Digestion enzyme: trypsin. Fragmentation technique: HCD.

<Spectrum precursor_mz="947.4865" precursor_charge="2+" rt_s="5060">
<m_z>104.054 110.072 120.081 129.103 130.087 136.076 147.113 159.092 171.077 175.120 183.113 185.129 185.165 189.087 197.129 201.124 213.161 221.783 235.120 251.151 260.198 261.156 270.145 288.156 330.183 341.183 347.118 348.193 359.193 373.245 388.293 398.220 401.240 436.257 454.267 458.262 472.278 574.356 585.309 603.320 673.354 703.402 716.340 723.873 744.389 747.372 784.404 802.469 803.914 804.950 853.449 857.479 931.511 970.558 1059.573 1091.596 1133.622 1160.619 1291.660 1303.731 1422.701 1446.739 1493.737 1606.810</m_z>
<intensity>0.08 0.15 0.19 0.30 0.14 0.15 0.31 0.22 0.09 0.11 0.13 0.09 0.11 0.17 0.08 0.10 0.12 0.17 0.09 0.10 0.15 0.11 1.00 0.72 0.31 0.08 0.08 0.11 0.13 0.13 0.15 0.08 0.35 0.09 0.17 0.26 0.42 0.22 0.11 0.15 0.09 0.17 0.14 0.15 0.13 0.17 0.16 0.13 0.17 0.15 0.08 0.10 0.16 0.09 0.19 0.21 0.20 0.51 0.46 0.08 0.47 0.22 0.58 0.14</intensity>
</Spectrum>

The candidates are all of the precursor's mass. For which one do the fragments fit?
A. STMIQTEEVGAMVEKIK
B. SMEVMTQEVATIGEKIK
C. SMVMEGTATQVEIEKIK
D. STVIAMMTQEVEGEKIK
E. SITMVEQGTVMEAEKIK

The peptide is STVIAMMTQEVEGEKIK (D). Matched b and y ions stand at 5 for A, 4 for B, 3 for C, 21 for D and 4 for E.

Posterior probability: 0.99
Fragment ions:
| m/z | ion |
|---|---|
| 147.11 | y1 |
| 260.20 | y2 |
| 388.29 | y3 |
| 574.36 | y5 |
| 703.40 | y6 |
| 802.47 | y7 |
| 931.51 | y8 |
| 1059.57 | y9 |
| 1160.62 | y10 |
| 1291.66 | y11 |
| 1422.70 | y12 |
| 1493.74 | y13 |
| 747.37 | y13++ |
| 1606.81 | y14 |
| 803.91 | y14++ |
| 853.45 | y15++ |
| 189.09 | b2 |
| 288.16 | b3 |
| 401.24 | b4 |
| 472.28 | b5 |
| 603.32 | b6 |
| 129.10 | y1-H2O |
| 130.09 | y1-NH3 |
| 171.08 | b2-H2O |
| 270.15 | b3-H2O |
| 454.27 | b5-H2O |
| 585.31 | b6-H2O |
| 373.25 | a4 |
| 183.11 | TV-H2O internal |
| 185.13 | IA internal |
| 185.17 | VI-CO internal |
| 201.12 | TV internal |
| 213.16 | VI internal |
| 104.05 | imm M |